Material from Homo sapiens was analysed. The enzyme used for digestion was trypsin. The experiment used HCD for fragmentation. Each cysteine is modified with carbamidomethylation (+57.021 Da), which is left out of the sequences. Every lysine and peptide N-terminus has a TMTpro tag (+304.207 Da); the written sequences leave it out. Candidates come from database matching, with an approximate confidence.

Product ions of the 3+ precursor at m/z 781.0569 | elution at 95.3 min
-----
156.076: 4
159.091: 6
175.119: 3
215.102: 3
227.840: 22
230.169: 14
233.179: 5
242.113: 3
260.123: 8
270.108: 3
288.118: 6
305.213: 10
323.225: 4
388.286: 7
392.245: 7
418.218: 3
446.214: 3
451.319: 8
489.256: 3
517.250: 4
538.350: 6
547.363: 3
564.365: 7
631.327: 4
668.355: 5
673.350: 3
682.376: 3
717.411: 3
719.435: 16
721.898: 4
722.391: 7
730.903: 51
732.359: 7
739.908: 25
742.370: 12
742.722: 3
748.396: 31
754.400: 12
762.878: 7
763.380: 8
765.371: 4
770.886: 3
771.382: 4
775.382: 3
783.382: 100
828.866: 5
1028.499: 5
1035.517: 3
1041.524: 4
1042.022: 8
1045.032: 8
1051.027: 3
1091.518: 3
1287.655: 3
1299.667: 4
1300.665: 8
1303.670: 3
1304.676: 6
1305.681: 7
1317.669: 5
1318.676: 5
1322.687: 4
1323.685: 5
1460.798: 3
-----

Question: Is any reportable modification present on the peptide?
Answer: Yes. On the peptide: phosphorylation on S11.

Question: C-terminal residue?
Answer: Lysine, K.

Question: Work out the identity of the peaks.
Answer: 451.319 y1 +K; 719.435 y4 +PGN; 392.245 b1 +S; 668.355 b3 +FE; 783.382 b4 +D; 682.376 y10-98^2+; 1460.798 y11-98; 730.903 y11-98^2+; 770.886 y11-18^2+; 771.382 y11-17^2+; 765.371 b4-18; 762.878 b11-98^2+; 748.396 prec-98^3+; 775.382 prec-17^3+; 446.214 internal PPNH; 517.250 internal PPNHA; 673.350 internal PPNHAR; 305.213 cleaved tag; 763.380 b11-98^2+ M+1

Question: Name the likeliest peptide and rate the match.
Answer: SFEDPPNHARS[+79.9663]PGNK
Confidence in the match: very high, 99%
Other possibilities: -

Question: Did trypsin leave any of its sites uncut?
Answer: 1: after R10.